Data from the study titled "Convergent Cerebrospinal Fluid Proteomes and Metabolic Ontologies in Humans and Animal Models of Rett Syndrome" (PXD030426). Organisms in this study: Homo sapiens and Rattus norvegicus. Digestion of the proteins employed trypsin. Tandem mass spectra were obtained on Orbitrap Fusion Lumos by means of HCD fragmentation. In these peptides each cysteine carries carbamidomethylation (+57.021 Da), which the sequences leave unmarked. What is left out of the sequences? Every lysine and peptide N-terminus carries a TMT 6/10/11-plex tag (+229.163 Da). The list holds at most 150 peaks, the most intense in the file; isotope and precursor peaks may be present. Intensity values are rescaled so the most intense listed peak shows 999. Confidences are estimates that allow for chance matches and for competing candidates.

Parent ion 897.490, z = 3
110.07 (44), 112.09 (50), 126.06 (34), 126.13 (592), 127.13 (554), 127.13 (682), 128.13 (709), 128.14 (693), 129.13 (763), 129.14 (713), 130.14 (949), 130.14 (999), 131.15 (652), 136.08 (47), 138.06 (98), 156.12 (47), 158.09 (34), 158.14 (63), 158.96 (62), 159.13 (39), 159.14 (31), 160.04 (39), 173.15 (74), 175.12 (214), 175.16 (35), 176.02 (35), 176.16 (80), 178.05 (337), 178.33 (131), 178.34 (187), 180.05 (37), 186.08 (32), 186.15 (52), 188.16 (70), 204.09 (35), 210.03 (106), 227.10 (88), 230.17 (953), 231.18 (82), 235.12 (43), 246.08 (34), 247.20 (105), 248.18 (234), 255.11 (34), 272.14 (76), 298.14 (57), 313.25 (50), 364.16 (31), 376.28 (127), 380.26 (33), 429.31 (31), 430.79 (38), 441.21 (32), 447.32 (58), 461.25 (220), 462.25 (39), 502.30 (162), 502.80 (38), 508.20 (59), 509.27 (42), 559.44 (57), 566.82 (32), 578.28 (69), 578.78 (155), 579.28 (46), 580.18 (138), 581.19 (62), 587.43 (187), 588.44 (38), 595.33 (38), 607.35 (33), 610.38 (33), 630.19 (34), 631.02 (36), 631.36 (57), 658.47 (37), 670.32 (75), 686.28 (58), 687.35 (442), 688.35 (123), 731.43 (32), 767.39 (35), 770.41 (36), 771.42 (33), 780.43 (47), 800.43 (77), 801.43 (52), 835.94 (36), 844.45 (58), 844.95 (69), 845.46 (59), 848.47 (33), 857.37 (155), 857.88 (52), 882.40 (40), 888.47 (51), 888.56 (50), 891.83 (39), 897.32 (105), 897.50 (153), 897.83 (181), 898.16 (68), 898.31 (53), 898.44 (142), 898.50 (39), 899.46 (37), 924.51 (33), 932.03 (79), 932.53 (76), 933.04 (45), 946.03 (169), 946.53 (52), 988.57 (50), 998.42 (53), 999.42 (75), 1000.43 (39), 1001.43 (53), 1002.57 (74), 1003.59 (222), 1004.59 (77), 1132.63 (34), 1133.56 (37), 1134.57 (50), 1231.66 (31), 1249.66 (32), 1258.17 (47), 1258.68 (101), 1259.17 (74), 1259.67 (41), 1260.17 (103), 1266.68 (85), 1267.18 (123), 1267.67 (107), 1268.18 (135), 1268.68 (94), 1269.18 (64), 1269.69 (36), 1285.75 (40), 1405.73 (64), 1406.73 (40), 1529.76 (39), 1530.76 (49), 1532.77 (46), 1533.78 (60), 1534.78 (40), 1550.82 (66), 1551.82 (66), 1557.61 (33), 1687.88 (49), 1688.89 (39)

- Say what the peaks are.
  175.12 → y1 +R
461.25 → y4 +ATN
687.35 → y6 +PE
800.43 → y7 +I
1285.75 → y9 +QK
1687.88 → y13
844.45 → y13++
587.43 → b1 +K
658.47 → b2 +A
380.26 → b3++ +T
888.56 → b4 +E
1003.59 → b5 +D
502.30 → b5++
1132.63 → b6 +E
566.82 → b6++
595.33 → b7++ +G
1405.73 → b9 +SE
1533.78 → b10 +Q
767.39 → b10++
946.03 → b11++ +K
1002.57 → b12++ +I
1258.68 → b17++
158.09 → y1-NH3
272.14 → y2-NH3
670.32 → y6-NH3
835.94 → y13-NH3++
559.44 → a1
891.83 → p-NH3+++
897.50 → p+++
298.14 → int PEA
112.09 → imm(R-NH3)
230.17 → cleaved tag
126.13 → reporter ion
127.13 → reporter ion
127.13 → reporter ion
128.13 → reporter ion
128.14 → reporter ion
129.13 → reporter ion
129.14 → reporter ion
130.14 → reporter ion
130.14 → reporter ion
131.15 → reporter ion
231.18 → cleaved tag isotope
462.25 → y4 isotope
502.80 → b5++ isotope
588.44 → b1 isotope
688.35 → y6 isotope
801.43 → y7 isotope
844.95 → y13++ isotope
897.83 → p+++ isotope
898.16 → p+++ 2nd isotope
898.50 → p+++ 3rd isotope
946.53 → b11++ isotope
1004.59 → b5 isotope
1259.17 → b17++ isotope
1259.67 → b17++ 2nd isotope
1260.17 → b17++ 3rd isotope
1406.73 → b9 isotope
1534.78 → b10 isotope
1688.89 → y13 isotope

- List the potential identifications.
  KATEDEGSEQKIPEATNR (0.99)

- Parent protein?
  Antithrombin-III (SERPINC1, P01008, Homo sapiens), residues 61 to 78.